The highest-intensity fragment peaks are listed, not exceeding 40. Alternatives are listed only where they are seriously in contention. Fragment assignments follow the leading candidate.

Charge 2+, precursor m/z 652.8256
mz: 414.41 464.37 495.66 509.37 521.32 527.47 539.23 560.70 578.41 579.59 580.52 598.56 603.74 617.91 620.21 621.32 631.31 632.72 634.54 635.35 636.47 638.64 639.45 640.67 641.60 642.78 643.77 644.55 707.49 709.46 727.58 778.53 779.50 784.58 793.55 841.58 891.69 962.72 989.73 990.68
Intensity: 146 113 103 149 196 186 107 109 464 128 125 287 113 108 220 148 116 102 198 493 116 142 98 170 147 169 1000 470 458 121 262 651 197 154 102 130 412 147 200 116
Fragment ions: 464.37 [y4]; 521.32 [y5 +G]; 578.41 [y6 +G]; 707.49 [y7 +E]; 778.53 [y8 +A]; 891.69 [y9 +I]; 962.72 [y10 +A]; 414.41 [b5]; 527.47 [b6 +I]; 598.56 [b7 +A]; 727.58 [b8 +E]; 784.58 [b9 +G]; 841.58 [b10 +G]; 709.46 [b8-H2O]; 643.77 [prec-H2O++]; 579.59 [y6 13C]; 779.50 [y8 13C]
Possible peptides:
- VTAAAIAEGGSSDR: 0.99
Share of listed intensity explained: 57% | Backbone bonds with an ion: 7 of 13 | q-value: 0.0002

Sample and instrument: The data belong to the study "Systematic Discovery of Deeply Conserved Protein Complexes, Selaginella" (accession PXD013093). organism=Selaginella moellendorffii. Digested with trypsin. Data were collected on Orbitrap Fusion Lumos. Fragment m/z values are accurate only to about 0.5.